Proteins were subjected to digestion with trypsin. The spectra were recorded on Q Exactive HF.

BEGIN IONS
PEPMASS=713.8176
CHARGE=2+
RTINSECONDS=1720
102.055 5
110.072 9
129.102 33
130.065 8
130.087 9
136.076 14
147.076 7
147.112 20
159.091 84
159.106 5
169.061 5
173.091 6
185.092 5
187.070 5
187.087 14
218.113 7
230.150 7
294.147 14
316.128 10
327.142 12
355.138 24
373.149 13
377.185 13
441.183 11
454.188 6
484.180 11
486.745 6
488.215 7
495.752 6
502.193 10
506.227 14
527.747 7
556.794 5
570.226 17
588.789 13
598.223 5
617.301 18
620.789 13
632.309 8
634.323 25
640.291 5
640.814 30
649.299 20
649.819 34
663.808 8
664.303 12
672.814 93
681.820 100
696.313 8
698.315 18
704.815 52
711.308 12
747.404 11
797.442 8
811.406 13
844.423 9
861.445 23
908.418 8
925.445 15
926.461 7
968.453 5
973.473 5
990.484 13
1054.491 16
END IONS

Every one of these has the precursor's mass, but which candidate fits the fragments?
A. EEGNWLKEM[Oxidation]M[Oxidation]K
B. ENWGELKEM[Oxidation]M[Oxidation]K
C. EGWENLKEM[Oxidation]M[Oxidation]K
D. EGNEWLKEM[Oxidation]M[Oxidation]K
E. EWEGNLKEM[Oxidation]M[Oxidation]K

Final answer: C, EGWENLKEM[Oxidation]M[Oxidation]K. Matches (b and y ions) = 7 for A, 7 for B, 14 for C, 9 for D and 10 for E.

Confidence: confident, 99%
Identified fragments:
mz,ion
681.82,p-CH4SO^2
159.09,immonium W
704.82,p-H2O^2
129.10,y1-H2O
634.32,y5-CH4SO
355.14,b3-H2O
861.45,y7-CH4SO
147.11,y1
649.30,y10^2
617.30,y10-CH4SO^2
698.32,y5
570.23,y4
1054.49,y8
925.45,y7
294.15,y2
506.23,y4-CH4SO
588.79,y9-CH4SO^2
620.79,y9^2
373.15,b3
377.19,y3-CH4SO
811.41,y6
990.48,y8-CH4SO
711.31,b6-H2O
747.40,y6-CH4SO
441.18,y3
484.18,b4-H2O
502.19,b4
316.13,internal WE
130.09,y1-NH3
908.42,y7-NH3
230.15,y2-CH4SO
527.75,y8^2
495.75,y8-CH4SO^2
102.06,a1
598.22,b5-H2O
169.06,b2-H2O
968.45,b8-H2O
640.29,y10-H2O^2
187.07,b2